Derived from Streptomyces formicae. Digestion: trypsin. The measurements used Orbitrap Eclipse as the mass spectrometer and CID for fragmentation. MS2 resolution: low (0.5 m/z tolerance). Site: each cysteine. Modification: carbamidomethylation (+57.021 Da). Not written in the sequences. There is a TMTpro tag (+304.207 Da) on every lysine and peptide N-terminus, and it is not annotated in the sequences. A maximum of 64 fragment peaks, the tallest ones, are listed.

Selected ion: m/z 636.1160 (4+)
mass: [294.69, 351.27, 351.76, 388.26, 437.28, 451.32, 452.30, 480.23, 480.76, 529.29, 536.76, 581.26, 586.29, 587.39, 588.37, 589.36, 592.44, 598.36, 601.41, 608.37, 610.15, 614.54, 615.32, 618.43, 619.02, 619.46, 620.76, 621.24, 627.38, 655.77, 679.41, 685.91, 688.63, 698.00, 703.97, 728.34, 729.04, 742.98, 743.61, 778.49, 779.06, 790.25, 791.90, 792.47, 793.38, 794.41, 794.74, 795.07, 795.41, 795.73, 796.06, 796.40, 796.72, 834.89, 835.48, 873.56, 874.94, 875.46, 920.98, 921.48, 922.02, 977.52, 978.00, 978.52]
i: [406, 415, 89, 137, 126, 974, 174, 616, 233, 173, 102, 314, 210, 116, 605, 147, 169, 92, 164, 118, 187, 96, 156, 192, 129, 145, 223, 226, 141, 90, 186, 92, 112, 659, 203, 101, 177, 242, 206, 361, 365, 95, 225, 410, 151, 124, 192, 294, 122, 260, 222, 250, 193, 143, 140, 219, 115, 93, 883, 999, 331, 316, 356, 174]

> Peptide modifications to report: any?
No, nothing to report.

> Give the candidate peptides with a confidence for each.
RHFVDLVSPEALGDLHK
Match probability: 99%
Alternative assignments: none found

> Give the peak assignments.
294.69: y2(2+), 351.27: y3(2+), 451.32: y1, 452.30: y1 13C, 480.23: b5(2+), 588.37: y2, 589.36: y2 13C, 598.36: b2, 685.91: y10(2+), 698.00: b16(3+), 742.98: b10(2+), 778.49: b11(2+), 791.90: y12(2+), 834.89: b12(2+), 873.56: y5, 921.48: b14(2+), 978.00: b15(2+)

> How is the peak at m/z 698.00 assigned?
The peak at m/z 698.00 comes from b16(3+), that is, the first 16 residues (RHFVDLVSPEALGDLH), charge 3+.

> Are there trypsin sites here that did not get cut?
Number missed: 1, directly after R1.

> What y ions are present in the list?
y1, y2, y3, y5, y10 and y12.